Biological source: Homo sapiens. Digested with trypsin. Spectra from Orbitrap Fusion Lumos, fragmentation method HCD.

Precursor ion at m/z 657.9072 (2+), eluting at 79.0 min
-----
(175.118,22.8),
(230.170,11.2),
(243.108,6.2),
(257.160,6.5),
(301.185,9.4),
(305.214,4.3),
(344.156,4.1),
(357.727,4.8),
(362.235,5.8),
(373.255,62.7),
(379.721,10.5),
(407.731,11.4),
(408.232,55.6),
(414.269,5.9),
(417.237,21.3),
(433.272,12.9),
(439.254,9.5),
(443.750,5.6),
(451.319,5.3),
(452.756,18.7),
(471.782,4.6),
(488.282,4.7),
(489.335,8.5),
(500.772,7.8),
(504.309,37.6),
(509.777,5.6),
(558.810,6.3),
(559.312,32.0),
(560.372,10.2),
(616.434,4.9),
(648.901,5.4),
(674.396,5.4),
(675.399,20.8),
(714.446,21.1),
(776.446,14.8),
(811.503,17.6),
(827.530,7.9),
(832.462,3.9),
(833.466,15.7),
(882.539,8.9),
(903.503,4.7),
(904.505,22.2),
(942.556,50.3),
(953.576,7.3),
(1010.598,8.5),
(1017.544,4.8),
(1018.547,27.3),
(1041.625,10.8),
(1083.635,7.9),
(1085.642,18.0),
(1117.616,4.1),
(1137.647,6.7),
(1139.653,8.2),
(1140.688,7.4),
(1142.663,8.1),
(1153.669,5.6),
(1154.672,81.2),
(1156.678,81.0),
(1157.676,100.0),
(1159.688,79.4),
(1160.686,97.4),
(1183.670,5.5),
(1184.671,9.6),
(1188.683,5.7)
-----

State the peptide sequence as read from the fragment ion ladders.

In neutral form, the 2+ precursor at m/z 657.9072 has a mass of 1313.800 Da.

Reading the y ions from the C-terminus, with water plus a proton (19.018) as the start:
y1 175.118: +156.100 = R
y3 373.255: +198.137 = a mass that would fit V + V
y4 488.282: +115.027 = D
y 811.503: +323.221 = an unresolved gap
y 882.539: +71.036 = A
y 953.576: +71.037 = A
Spacing between the final y ion and MH+: 361.23 = G with the terminal +304.21

b series, N-terminal end first, starting from the mass of a proton (1.007):
b1 362.235: +361.228 = G with the terminal +304.21
b2 433.272: +71.037 = A
b3 504.309: +71.037 = A
b5 714.446: +210.137 = maybe L/I + P; order not shown
b6 827.530: +113.084 = L/I
b7 942.556: +115.026 = D
b8 1041.625: +99.069 = V
b9 1140.688: +99.063 = V
Last b ion to MH+ minus water: 156.11 = R

So far the sequence reads [+304.2071]-GAA[210.137]LDVVR, with masses in place of the unread parts. L = Leu or Ile.

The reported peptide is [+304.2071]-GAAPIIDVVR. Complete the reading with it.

- PI: calculated 210.137, observed 210.137
Its calculated mass is 1313.799 Da, and the precursor gives 1313.800.

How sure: high, 99%
Interpreted peaks: y3 373.255 | b7 942.556 | b3 504.309 | y1 175.118 | b5 714.446 | y7 811.503 | b2 433.272 | b8 1041.625 | internal PIID 439.254 | y5²⁺ 301.185 | y8 882.539 | b6 827.530 | b9 1140.688 | y9 953.576 | y2-NH3 257.160 | b1 362.235 | precursor-H2O²⁺ 648.901 | y6²⁺ 357.727 | y4 488.282 | whole tag 305.214